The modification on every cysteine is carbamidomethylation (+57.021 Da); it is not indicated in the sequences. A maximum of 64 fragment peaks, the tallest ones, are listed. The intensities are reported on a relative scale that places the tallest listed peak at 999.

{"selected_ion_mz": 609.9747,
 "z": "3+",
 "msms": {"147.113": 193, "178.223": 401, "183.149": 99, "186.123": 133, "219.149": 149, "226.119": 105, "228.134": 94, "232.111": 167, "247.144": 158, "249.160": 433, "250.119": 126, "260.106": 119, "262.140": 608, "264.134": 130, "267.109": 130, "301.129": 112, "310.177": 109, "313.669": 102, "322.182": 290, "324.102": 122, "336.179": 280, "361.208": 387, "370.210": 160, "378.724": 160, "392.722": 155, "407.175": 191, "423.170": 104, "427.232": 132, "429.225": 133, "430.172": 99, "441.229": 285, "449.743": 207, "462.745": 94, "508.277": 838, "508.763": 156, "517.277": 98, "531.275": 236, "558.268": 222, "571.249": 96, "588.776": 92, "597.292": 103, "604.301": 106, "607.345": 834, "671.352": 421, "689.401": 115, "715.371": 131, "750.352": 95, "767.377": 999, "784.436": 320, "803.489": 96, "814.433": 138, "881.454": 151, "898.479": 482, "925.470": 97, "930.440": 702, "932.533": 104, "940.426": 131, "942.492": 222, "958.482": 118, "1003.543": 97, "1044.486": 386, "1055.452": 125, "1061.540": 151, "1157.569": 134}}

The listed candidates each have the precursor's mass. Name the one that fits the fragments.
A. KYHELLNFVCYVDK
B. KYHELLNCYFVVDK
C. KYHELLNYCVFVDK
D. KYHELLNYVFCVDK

C. Counting the matched b and y ions gives 14 for A, 15 for B, 19 for C and 17 for D.

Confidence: firm
Annotation: y6 = 767.377 | y4 = 508.277 | y5 = 607.345 | y7 = 930.440 | y2 = 262.140 | b7 = 898.479 | b5 = 671.352 | y3 = 361.208 | y8 = 1044.486 | b6 = 784.436 | b7-17^2+ = 441.229 | b5^2+ = 336.179 | b8^2+ = 531.275 | b4 = 558.268 | b7^2+ = 449.743 | y1 = 147.113 | internal CVF = 407.175 | internal CV-28 = 232.111 | internal VF = 247.144 | b6^2+ = 392.722 | b8 = 1061.540 | b7-17 = 881.454 | internal VF-28 = 219.149 | y9 = 1157.569 | b3 = 429.225 | internal HE = 267.109 | internal YC = 324.102 | internal CV = 260.106 | internal YH = 301.129 | prec-17^3+ = 604.301 | internal YCV = 423.170 | internal YHE = 430.172 | y6-17 = 750.352 | internal LN = 228.134